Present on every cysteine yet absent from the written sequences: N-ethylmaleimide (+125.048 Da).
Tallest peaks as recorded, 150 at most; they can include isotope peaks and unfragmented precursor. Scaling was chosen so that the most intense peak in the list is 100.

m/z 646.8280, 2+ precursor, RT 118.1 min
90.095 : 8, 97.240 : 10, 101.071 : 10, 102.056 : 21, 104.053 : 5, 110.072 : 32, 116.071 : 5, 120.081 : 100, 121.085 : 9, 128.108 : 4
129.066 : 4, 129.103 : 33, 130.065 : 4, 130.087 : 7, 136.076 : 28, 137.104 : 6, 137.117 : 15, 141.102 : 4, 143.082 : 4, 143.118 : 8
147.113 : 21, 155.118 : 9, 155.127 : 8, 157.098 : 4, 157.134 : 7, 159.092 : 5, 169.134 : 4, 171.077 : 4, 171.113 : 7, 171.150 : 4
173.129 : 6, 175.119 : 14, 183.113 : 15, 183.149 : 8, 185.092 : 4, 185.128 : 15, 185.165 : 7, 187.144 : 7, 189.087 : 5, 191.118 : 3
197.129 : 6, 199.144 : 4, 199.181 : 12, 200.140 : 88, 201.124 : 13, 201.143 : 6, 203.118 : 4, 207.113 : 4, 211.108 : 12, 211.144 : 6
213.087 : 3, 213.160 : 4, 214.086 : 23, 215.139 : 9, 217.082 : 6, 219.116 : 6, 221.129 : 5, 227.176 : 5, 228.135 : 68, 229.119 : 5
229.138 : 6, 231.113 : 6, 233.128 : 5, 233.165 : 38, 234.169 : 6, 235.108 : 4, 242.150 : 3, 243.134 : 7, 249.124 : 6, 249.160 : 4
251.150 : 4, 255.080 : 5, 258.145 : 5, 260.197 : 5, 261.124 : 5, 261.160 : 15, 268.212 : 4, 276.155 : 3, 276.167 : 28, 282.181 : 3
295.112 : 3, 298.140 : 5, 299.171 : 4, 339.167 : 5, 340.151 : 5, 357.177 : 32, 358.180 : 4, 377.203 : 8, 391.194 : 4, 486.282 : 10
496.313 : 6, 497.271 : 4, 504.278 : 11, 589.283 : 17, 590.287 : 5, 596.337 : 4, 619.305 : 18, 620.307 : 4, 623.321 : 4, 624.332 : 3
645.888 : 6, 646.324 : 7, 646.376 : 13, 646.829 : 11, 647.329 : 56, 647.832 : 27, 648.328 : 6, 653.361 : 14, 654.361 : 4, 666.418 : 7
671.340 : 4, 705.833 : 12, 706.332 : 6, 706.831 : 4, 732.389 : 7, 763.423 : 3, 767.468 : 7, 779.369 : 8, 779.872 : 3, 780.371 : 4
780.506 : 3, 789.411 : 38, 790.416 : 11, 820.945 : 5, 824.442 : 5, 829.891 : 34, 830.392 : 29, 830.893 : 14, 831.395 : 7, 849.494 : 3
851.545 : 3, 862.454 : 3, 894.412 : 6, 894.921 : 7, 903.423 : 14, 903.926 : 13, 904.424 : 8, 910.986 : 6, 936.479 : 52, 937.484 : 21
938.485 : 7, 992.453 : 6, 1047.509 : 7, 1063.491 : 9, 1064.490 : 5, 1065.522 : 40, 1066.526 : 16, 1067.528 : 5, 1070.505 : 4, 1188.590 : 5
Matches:
- NLEFGIDLDTR - high, 99%
Mods: none
Theoretical neutral mass: 1291.6408 Da
Share of listed intensity explained: 42%
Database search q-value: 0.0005
Fragment assignments:
ion	m/z
y1	175.119
y2	276.167
y3	391.194
y4	504.278
y5	619.305
y6	732.389
y7	789.411
y8	936.479
y9	1065.522
b2	228.135
b3	357.177
y9-H2O	1047.509
b2-NH3	211.108
b3-H2O	339.167
b3-NH3	340.151
a2	200.140
precursor 2+	646.829
internal GI-CO	143.118
internal GI	171.113
internal DT-CO	189.087
internal ID-CO	201.124
internal LE-CO	215.139
internal DT	217.082
internal ID	229.119
internal LE	243.134
E immonium	102.056
F immonium	120.081
F immonium isotope	121.085
a2 isotope	201.143
b2 isotope	229.138
b3 isotope	358.180
y5 isotope	620.307
y7 isotope	790.416
y8 isotope	937.484
y8 2nd isotope	938.485
y9 isotope	1066.526
y9 2nd isotope	1067.528

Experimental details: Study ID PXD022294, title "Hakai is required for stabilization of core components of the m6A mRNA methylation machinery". The sample comes from Drosophila melanogaster. Recorded for this sample: strain: S2R+; material: cells; silac mix: Hakai knockdown (heavy) vs lacZ control knockdown (light), forward. Digest: trypsin. Precursors were fragmented using HCD; instrument: Q Exactive Plus.